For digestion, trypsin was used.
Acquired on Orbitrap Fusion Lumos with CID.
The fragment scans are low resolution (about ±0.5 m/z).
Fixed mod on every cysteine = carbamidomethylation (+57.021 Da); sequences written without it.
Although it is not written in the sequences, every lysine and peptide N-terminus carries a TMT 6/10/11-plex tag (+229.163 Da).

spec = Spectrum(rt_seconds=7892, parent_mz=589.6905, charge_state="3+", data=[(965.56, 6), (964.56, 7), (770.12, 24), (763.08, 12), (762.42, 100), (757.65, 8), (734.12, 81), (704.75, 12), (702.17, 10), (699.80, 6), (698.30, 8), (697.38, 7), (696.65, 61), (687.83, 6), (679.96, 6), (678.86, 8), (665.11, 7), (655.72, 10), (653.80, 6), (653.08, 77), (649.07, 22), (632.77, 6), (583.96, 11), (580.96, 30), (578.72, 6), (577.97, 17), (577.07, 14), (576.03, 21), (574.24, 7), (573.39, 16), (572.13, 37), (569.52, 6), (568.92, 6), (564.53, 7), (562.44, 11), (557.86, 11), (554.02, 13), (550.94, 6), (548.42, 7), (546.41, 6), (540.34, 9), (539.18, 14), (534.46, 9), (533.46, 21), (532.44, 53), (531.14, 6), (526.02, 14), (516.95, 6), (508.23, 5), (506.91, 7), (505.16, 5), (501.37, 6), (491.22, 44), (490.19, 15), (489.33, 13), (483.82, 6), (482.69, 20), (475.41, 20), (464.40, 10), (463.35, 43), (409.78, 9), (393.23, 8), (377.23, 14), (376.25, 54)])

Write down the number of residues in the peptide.
11 amino acid residues.

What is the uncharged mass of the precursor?
The value is 1766.050 Da, the product of (m/z − 1.00728) and 3.

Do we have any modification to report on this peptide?
None.

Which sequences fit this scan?
FVNNLFVQLSK
How sure: 99%

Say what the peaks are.
653.08 b9++; 696.65 b10++; 376.25 y1; 532.44 y7++ or b7++; 463.35 y2; 482.69 b6++; 573.39 b3-NH3; 562.44 a3; 583.96 precursor-H2O+++; 464.40 y2 iso1; 574.24 b3-NH3 iso1; 964.56 b6

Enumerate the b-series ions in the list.
b6, b9 and b10.